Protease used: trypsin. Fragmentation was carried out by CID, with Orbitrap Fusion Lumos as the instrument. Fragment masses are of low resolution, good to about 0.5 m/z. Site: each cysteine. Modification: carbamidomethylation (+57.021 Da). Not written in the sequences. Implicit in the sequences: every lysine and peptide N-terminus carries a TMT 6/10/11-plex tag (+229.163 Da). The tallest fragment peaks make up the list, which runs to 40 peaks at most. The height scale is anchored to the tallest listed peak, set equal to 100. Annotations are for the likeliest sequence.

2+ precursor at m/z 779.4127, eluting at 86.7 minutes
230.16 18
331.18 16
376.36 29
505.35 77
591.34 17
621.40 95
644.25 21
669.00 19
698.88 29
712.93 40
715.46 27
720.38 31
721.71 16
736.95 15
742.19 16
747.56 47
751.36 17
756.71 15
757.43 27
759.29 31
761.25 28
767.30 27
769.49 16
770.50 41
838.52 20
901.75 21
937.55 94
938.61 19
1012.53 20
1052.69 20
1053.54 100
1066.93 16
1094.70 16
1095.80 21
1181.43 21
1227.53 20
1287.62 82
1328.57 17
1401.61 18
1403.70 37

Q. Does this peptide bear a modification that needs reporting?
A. No, there is none to report.

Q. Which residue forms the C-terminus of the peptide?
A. K (lysine).

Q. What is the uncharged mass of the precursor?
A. 1556.811 Da. Working: subtract the proton mass 1.00728 from the m/z, then multiply by 2.

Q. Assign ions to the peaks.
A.
y1 +K	376.36
y2 +E	505.35
y4 +FD	767.30
y5 +A	838.52
y6 +V	937.55
y7 +D	1052.69
y8^2 +E	591.34
b3 +FED	621.40
b4 +V	720.38
b7 +AFD	1053.54
precursor-H2O^2	770.50
y6 13C	938.61

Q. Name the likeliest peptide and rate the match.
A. FEDVAFDEK (99%)

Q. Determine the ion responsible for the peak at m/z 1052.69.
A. m/z: 1052.69 | Ion: y7 | Description: the last 7 residues (DVAFDEK), charge 1+